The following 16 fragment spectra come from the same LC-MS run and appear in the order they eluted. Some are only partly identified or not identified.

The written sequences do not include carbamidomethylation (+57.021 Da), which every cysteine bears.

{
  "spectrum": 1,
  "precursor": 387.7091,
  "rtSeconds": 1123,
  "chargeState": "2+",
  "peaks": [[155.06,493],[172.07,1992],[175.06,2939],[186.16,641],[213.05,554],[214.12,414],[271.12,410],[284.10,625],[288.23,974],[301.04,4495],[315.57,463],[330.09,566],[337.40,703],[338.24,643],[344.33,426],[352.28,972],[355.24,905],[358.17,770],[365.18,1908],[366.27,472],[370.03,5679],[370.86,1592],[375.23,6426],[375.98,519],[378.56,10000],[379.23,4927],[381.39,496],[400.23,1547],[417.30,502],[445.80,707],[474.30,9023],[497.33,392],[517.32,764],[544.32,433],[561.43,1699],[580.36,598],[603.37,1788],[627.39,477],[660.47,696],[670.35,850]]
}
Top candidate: NGEVSIR
Est. probability: 99%
Chemical formula: C31H55N11O12 | Theoretical neutral mass: 773.4032 Da | Precursor error: +0.6 ppm | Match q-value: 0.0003 | Source protein: Serine-protein kinase RsbW (rsbW, P17904) | Stretches of unproven order: none
Matched peaks: parent-H2O(2+) (378.56), y4 (474.30), y3 (375.23), b3 (301.04), y1 (175.06), b2 (172.07), y5 (603.37), b4 (400.23), y2 (288.23), y3-NH3 (358.17), y6 (660.47), b3-NH3 (284.10), b2-NH3 (155.06), y2-NH3 (271.12)

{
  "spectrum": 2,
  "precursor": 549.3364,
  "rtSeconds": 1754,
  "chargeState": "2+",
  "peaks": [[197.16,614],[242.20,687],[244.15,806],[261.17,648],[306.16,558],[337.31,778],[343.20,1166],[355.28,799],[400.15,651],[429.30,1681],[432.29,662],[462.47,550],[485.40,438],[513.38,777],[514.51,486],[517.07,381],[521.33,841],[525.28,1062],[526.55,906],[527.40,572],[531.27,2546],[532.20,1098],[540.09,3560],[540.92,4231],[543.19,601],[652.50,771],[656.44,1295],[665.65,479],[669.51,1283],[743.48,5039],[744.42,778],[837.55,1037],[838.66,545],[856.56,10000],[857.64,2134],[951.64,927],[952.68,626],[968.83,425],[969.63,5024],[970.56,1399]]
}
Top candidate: KIISINPANK
Est. probability: 99%
Chemical formula: C49H88N14O14 | Theoretical neutral mass: 1096.6604 Da | Precursor error: -2.0 ppm | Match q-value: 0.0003 | Source protein: 1-pyrroline-5-carboxylate dehydrogenase (rocA, P39634) | Stretches of unproven order: I5-N6, P7-A8
Matched peaks: y8 (856.56), y7 (743.48), y9 (969.63), parent-H2O(2+) (540.09), y8 iso1 (857.64), y4 (429.30), y9 iso1 (970.56), y6 (656.44), b6 (669.51), y5-H2O (525.28), b8 (837.55), b9 (951.64), y2-NH3 (244.15), b3 (355.28), b3-H2O (337.31), y7 iso1 (744.42), b6-NH3 (652.50), b2 (242.20), y2 (261.17), y9(2+) (485.40)

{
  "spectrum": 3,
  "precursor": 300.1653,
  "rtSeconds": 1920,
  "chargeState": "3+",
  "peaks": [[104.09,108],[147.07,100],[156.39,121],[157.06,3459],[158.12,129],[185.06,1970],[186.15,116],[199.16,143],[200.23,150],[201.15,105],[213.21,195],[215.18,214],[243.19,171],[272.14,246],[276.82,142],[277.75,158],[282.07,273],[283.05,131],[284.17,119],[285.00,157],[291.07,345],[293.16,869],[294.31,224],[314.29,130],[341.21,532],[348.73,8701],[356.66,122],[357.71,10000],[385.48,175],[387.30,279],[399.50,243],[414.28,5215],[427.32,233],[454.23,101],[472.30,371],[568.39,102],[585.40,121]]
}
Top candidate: ALEIMGHK
Est. probability: 99%
Chemical formula: C39H67N11O11S | Theoretical neutral mass: 897.4742 Da | Precursor error: -0.2 ppm | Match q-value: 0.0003 | Source protein: Aspartate ammonia-lyase (ansB, P26899) | Stretches of unproven order: G6-K8
Matched peaks: y6(2+) (357.71), y6-H2O(2+) (348.73), y7(2+) (414.28), a2 (157.06), b2 (185.06), y5(2+) (293.16), y3 (341.21), y4 (472.30), b4 (427.32)

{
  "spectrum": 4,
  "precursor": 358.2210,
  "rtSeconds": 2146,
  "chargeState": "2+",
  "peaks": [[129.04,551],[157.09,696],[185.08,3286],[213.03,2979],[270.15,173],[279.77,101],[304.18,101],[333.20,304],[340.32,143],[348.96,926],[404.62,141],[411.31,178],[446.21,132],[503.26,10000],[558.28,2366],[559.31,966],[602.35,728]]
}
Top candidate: LVGLGEK
Est. probability: 75%
Next best: LVGLEGK (20%)
Matched peaks (first sequence): y5 (503.26), a2 (185.08), b2 (213.03), parent-H2O(2+) (348.96), y6 (602.35), y1-H2O (129.04), y3 (333.20), b3 (270.15)

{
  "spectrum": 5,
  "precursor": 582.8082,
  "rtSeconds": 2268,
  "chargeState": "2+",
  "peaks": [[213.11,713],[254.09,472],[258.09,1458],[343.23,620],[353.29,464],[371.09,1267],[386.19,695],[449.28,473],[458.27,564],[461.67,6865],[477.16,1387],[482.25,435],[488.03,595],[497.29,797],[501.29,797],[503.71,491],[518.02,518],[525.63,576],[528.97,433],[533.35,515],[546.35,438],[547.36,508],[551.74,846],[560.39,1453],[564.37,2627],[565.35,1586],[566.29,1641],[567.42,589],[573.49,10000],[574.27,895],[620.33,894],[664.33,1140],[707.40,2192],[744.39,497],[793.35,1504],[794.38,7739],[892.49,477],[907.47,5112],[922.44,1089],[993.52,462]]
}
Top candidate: TGVISSSSIGEK
Est. probability: 99%
Chemical formula: C48H85N13O20 | Theoretical neutral mass: 1163.6034 Da | Precursor error: -1.3 ppm | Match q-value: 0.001 | Source protein: Regulatory protein RapF (rapF, P71002) | Stretches of unproven order: T1-G2, S8-K12
Matched peaks: parent-H2O(2+) (573.49), y8 (794.38), y9 (907.47), y7 (707.40), b3 (258.09), b4 (371.09), y6 (620.33), a4 (343.23), b5 (458.27), y5 (533.35), y10(2+) (503.71), b4-H2O (353.29)

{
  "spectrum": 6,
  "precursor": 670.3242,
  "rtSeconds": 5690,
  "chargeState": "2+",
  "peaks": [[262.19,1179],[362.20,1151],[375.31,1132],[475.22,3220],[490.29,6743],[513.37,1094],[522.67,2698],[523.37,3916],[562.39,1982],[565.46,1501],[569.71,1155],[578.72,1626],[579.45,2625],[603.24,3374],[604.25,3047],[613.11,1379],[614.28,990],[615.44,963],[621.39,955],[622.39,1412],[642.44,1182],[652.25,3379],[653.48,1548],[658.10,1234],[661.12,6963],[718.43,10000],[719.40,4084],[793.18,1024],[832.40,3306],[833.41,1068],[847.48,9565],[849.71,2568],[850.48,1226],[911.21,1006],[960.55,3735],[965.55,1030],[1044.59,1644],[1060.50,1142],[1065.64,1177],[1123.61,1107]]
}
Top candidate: ESYLEDIDISR
Est. probability: 99%
Chemical formula: C57H90N14O23 | Theoretical neutral mass: 1338.6303 Da | Precursor error: +2.6 ppm | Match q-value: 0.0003 | Source protein: Plipastatin synthase subunit B (ppsB, P39846) | Stretches of unproven order: E1-S2, S10-R11
Matched peaks: y6 (718.43), y7 (847.48), parent-H2O(2+) (661.12), y4 (490.29), y6 iso1 (719.40), y8 (960.55), y5 (603.24), b7-H2O (832.40), b4-H2O (475.22), y9(2+) (562.39), b5 (622.39), b7 (850.48), y2 (262.19), b3-H2O (362.20), b9-H2O (1060.50), y3 (375.31), y9 (1123.61), b7-H2O iso1 (833.41), b8 (965.55)

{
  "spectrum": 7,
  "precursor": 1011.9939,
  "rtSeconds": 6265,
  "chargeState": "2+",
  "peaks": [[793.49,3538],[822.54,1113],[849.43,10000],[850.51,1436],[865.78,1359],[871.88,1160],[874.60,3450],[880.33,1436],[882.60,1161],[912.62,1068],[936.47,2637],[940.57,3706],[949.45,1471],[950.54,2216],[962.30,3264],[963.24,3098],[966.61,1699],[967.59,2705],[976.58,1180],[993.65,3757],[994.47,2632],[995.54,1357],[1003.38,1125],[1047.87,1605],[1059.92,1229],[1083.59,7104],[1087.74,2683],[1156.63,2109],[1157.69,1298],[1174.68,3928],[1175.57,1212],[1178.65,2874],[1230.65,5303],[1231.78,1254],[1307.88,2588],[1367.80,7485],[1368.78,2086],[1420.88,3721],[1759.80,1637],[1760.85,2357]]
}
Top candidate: GLSVEAVHFFSPPYTSER
Est. probability: 90%
Chemical formula: C93H135N23O28 | Theoretical neutral mass: 2021.9847 Da | Precursor error: -5.7 ppm | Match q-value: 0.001 | Source protein: Probable tRNA sulfurtransferase (thiI, O34595) | Stretches of unproven order: G1-V7, Y14-R18
Matched peaks: y7 (849.43), y11 (1367.80), y9 (1083.59), y10 (1230.65), b11 (1174.68), b9 (940.57), b8 (793.49), b10 (1087.74), y8 (936.47), b11-H2O (1156.63), b13 (1368.78), y7 iso1 (850.51), b11-H2O iso1 (1157.69), y10 iso1 (1231.78), b11 iso1 (1175.57), parent-H2O(2+) (1003.38)

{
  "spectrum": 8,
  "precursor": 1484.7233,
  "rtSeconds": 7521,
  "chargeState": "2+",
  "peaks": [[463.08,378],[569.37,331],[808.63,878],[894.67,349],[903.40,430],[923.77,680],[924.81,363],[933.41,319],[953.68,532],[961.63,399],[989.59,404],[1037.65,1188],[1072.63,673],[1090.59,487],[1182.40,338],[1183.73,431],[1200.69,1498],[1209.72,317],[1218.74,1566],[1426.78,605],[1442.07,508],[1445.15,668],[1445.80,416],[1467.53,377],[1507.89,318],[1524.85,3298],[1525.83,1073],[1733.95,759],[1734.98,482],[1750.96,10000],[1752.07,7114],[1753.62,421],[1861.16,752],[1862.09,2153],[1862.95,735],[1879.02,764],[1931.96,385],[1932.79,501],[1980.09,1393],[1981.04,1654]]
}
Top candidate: GPIDGSWIYTQPEPYNINGETVQVYK
Est. probability: 60%
Matched peaks: y15 (1750.96), y15 iso1 (1752.07), y13 (1524.85), y16-NH3 (1862.09), y17 iso1 (1981.04), b11 (1218.74), b11-H2O (1200.69), y17 (1980.09), y9 (1037.65), y13 iso1 (1525.83), b8-H2O (808.63), y16 (1879.02), y15-NH3 (1733.95), y16-H2O (1861.16), y16-NH3 iso1 (1862.95), y8 (923.77), b10-H2O (1072.63), b13-H2O (1426.78), b17 iso1 (1932.79), b10 (1090.59), y15-NH3 iso1 (1734.98), b9 (989.59), a9 (961.63), b17 (1931.96), y8 iso1 (924.81), y13-NH3 (1507.89)

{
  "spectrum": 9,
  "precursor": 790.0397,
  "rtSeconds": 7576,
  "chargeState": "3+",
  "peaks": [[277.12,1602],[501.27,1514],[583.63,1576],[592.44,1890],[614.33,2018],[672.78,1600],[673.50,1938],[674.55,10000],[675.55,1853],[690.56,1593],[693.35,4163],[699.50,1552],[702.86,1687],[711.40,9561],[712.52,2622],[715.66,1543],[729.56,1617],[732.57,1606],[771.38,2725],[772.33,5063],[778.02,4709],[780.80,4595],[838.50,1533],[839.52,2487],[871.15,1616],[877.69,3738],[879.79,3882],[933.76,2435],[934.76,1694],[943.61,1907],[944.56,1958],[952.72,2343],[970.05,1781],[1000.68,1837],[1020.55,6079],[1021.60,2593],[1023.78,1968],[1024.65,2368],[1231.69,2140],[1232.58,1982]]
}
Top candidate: GEVSGPTAWDGYIAAVTTDACVK
Est. probability: 90%
Chemical formula: C103H158N26O36S | Theoretical neutral mass: 2367.1053 Da | Precursor error: -3.4 ppm | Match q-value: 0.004 | Source protein: Inositol 2-dehydrogenase/D-chiro-inositol 3-dehydrogenase (iolG, P26935) | Stretches of unproven order: G1-G5, P6-T7, W9-D10, G11-A14, A15-T17, D19-K23
Matched peaks: y6 (693.35), b18-H2O(2+) (879.79), y5 (592.44), b10 (1000.68), y18(2+) (970.05), b14(2+) (702.86), b15-H2O(2+) (729.56), y16(2+) (871.15), b8 (699.50), b17(2+) (838.50)

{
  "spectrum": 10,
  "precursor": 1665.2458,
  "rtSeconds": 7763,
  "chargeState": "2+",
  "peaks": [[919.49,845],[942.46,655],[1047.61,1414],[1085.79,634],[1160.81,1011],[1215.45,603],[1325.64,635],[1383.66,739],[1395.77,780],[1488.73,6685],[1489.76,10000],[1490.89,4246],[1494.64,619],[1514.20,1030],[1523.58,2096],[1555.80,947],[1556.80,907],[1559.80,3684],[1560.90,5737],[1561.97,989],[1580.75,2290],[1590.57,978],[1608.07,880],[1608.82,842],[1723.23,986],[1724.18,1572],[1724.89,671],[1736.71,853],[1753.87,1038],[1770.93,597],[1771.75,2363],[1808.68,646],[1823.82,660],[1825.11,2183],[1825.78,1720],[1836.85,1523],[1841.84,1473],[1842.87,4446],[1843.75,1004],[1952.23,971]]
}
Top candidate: AVDPDDIYSQDCDIYAPCALGATINDDTIK
Est. probability: 60%
Matched peaks: y14 (1488.73), y15 (1559.80), b16 (1841.84), y10 (1047.61), b15-NH3 (1753.87), y11 (1160.81), b14-NH3 (1590.57), y8 (919.49), b16-H2O (1823.82), b13 (1494.64), b15 (1770.93)

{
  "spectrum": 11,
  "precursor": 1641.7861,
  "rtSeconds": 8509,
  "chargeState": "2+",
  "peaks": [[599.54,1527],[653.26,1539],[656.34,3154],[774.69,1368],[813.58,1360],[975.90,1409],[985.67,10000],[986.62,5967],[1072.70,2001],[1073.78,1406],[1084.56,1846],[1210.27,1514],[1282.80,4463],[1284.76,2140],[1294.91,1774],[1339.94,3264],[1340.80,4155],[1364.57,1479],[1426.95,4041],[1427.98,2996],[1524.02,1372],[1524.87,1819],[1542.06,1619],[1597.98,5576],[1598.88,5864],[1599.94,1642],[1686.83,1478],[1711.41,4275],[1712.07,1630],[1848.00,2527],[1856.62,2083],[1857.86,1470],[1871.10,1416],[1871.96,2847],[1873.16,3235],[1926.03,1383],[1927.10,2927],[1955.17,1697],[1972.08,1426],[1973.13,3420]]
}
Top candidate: ELGFNLVGYGCTTCIGNSGPLSPEIEEAVAK
Est. probability: 90%
Chemical formula: C142H224N36O49S2 | Theoretical neutral mass: 3281.5584 Da | Precursor error: -0.2 ppm | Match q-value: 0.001 | Source protein: Aconitate hydratase A (citB, P09339) | Stretches of unproven order: E1-T12, C14-I15, G16-N17, P20-L21, P23-K31
Matched peaks: y9 (985.67), y9 iso1 (986.62), y16 iso1 (1598.88), y16 (1597.98), y12 (1282.80), y14 (1426.95), y13 (1339.94), y14 iso1 (1427.98), y10 (1072.70), y19-NH3 (1955.17), y19 (1972.08), y18 (1871.10), y10 iso1 (1073.78), b18-H2O (1926.03), b8-NH3 (813.58)

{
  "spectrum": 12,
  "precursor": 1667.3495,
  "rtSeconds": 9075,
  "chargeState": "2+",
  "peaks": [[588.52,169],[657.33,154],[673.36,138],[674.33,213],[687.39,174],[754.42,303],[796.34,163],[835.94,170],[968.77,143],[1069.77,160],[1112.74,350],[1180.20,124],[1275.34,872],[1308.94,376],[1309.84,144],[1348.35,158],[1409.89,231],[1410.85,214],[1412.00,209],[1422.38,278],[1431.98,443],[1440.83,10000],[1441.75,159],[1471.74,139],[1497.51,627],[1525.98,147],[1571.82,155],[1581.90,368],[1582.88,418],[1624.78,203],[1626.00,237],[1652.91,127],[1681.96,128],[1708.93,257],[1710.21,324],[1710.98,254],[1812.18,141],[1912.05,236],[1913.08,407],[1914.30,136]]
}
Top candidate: EVLIPSFPVEPVDTTGAGDTFNAAFAVALAEGK
Est. probability: 90%
Chemical formula: C152H233N35O49 | Theoretical neutral mass: 3332.6816 Da | Precursor error: +0.8 ppm | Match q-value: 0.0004 | Source protein: Ribokinase (rbsK, P36945) | Stretches of unproven order: E1-D13, G18-D19, F21-V27, A28-K33
Matched peaks: y16 iso1 (1582.88), y13 (1308.94), y16 (1581.90), y20 (1912.05), y14 (1409.89), y14 iso1 (1410.85), b15 (1624.78), y6 (588.52), y13 iso1 (1309.84), b16 (1681.96)

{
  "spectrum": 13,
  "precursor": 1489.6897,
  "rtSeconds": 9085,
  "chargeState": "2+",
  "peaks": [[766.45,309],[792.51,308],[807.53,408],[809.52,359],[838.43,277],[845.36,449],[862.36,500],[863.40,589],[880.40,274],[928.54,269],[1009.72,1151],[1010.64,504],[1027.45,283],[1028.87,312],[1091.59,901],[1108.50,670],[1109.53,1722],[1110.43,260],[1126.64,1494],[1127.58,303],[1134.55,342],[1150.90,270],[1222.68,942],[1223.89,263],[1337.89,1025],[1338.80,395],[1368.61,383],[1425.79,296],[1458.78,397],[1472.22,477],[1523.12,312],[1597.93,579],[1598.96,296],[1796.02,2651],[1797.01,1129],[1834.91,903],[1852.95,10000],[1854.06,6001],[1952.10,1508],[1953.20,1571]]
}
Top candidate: ENVSDDGYFVGPTIFDNVTTEMTIWK
Est. probability: 90%
Chemical formula: C134H196N30O45S | Theoretical neutral mass: 2977.3692 Da | Precursor error: -1.4 ppm | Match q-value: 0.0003 | Source protein: Malonate-semialdehyde dehydrogenase (iolA, P42412) | Stretches of unproven order: E1-N2, V3-Y8, P12-T13, I14-F15, N17-V18, E21-K26
Matched peaks: y16 (1852.95), y16 iso1 (1854.06), y15 (1796.02), b10-NH3 (1109.53), y17 iso1 (1953.20), y17 (1952.10), b10 (1126.64), y8 (1009.72), y15 iso1 (1797.01), y11 (1337.89), y10 (1222.68), y16-H2O (1834.91), y9-NH3 (1091.59), b8-NH3 (863.40), y13 (1597.93), b8-H2O (862.36), y6 (807.53), y11 iso1 (1338.80), y24(2+) (1368.61), b10 iso1 (1127.58), y13 iso1 (1598.96), b9 (1027.45), b8 (880.40), b10-NH3 iso1 (1110.43)

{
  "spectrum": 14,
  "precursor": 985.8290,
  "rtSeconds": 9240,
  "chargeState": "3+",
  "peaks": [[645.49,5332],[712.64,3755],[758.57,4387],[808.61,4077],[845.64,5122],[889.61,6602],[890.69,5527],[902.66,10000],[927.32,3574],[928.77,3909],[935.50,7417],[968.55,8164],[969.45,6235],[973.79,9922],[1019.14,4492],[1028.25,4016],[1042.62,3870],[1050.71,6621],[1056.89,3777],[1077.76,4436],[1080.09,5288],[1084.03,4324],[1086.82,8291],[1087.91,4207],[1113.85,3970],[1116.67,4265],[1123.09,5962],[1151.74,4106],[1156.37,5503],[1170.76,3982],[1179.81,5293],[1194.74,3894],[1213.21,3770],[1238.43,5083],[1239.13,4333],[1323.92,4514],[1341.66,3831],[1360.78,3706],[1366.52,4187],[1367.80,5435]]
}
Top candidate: EQDLLLSCGETISSVVFTSMLLDNGVK
Est. probability: 60%
Matched peaks: y8 (889.61), b21(2+) (1156.37), y6 (645.49), y12 (1323.92), y10 (1077.76), y7 (758.57)

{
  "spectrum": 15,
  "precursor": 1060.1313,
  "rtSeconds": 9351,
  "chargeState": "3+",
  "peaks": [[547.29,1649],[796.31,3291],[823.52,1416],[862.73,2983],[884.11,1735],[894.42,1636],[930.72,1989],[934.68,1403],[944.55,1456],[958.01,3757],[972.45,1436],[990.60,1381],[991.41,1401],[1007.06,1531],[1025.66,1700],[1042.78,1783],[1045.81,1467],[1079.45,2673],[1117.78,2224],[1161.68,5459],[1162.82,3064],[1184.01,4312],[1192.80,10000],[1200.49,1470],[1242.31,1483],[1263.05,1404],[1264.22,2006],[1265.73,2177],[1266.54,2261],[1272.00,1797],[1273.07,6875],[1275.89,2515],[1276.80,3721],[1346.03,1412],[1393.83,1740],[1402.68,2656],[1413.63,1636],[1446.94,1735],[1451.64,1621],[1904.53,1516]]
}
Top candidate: DMEEMCPDAWFLNYTNPMATLTGAMLR
Est. probability: 90%
Chemical formula: C137H208N34O43S5 | Theoretical neutral mass: 3177.3738 Da | Precursor error: -0.5 ppm | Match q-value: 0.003 | Source protein: Alpha-galactosidase (melA, O34645) | Stretches of unproven order: D1-M5, P7-A9, W10-F11, L12-T15, P17-A19, T20-T22, G23-R27
Matched peaks: y11 (1161.68), b6 (796.31), y11 iso1 (1162.82), y8 (862.73), b9 (1079.45), y12 (1275.89), y22(2+) (1272.00), y16(2+) (884.11), y5 (547.29), b20-H2O(2+) (1200.49)

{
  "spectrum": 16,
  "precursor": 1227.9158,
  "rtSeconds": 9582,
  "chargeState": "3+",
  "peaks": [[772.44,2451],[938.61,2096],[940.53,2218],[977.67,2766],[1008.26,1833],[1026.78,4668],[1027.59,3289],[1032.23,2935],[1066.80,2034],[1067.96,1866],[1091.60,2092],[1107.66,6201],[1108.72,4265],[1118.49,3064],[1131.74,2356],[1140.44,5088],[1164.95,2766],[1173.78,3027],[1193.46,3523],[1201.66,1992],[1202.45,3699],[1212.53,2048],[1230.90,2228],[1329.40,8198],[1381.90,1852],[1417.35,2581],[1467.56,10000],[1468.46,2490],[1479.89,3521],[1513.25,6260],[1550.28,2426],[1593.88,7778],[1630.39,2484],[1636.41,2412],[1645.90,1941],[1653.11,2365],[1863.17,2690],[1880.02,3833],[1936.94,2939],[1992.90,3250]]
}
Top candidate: ALQNACPDGVDVYFDNVGGPISDAVMNLLNEFAR
Est. probability: 60%
Matched peaks: b28(2+) (1467.56), y9 (1107.66), y21(2+) (1140.44), b10 (1026.78), y9 iso1 (1108.72), y13 (1479.89), b10 iso1 (1027.59), b19 (1992.90), b31-H2O(2+) (1636.41), y20(2+) (1066.80)

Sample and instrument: The analysed material came from Bacillus subtilis subsp. subtilis str. 168. Experimental condition: strain: 168 trp+; material: cells; extract: trypsin digest; method: LTQ Orbitrap Elite, CID. The proteins underwent trypsin digestion. The data were collected using CID fragmentation. Expect fragment mass errors of up to 0.5 m/z.